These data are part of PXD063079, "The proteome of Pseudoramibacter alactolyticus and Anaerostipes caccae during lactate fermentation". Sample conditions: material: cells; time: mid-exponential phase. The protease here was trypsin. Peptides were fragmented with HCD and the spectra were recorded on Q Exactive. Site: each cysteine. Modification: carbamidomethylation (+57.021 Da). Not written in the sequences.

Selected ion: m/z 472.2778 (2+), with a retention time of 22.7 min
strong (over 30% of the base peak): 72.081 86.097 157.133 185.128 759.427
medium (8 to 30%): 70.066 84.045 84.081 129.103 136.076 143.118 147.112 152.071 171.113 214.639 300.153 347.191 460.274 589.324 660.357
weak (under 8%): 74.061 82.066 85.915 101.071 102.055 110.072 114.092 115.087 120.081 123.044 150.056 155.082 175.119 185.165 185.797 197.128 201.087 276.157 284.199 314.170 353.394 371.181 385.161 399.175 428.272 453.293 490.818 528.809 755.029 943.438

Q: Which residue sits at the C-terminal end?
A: K = lysine.

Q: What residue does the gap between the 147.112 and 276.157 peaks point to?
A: Delta = 129.045; match: glutamate (E) (residue mass 129.043).

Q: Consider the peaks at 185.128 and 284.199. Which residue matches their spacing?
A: It works out to 99.071, which fits valine (V) (residue mass 99.068).

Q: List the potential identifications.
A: AIVAEIAEK (0.99)

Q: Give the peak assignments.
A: 72.081 -> V immonium | 84.045 -> E-H2O immonium | 84.081 -> K-NH3 immonium | 86.097 -> L/I immonium | 102.055 -> E immonium | 129.103 -> y_1-H2O | 143.118 -> internal-VA-CO | 147.112 -> y_1 | 157.133 -> a_2 | 171.113 -> internal-VA | 185.128 -> b_2 | 201.087 -> internal-AE | 276.157 -> y_2 | 284.199 -> b_3 | 300.153 -> internal-VAE | 314.170 -> internal-AEI | 347.191 -> y_3 | 460.274 -> y_4 | 589.324 -> y_5 | 660.357 -> y_6 | 759.427 -> y_7

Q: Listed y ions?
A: y1, y2, y3, y4, y5, y6 and y7.

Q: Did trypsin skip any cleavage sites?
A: No.

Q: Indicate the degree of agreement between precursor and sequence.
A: The theoretical m/z is 472.2766, which gives an error of +2.6 ppm.